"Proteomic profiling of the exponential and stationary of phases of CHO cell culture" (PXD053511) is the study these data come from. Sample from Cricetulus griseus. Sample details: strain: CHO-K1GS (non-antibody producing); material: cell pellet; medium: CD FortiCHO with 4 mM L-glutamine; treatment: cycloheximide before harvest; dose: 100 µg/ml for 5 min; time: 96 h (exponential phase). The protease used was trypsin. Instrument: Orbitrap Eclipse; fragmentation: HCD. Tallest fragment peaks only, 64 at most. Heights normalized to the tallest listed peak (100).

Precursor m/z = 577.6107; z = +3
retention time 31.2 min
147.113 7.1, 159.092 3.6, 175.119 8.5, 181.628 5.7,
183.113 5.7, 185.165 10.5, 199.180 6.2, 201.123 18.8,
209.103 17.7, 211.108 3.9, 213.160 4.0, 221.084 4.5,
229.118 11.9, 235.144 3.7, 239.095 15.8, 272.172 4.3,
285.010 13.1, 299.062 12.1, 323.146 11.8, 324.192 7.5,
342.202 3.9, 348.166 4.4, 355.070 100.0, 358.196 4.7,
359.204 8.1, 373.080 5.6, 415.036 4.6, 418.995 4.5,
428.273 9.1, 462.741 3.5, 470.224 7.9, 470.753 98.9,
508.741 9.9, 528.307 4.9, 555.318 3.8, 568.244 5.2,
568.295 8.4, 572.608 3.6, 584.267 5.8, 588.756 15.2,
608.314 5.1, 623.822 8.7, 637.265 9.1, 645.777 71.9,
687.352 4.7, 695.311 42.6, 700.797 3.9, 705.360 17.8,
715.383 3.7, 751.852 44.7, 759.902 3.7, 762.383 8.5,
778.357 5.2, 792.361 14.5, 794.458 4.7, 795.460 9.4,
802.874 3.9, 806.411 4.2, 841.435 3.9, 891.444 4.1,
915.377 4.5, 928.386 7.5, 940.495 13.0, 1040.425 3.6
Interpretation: EVLVNC[Carbamidomethyl]GEDTADRPR (prob. 99%)
PTMs: carbamidomethylation on C6; Calculated monoisotopic mass: 1729.8053 Da; Explained intensity: 35%; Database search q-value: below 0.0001; Residues the ladder does not order: E1-V2, G7-D9, T10-D12
Assigned peaks:
ion	m/z
y1	175.119
a2	201.123
b2-H2O	211.108
b2	229.118
y2	272.172
b3-H2O	324.192
b3	342.202
y6++	358.196
y3	428.273
y9++	508.741
b5	555.318
y10++	588.756
y11-NH3++	637.265
y11++	645.777
y12++	695.311
y6	715.383
y13++	751.852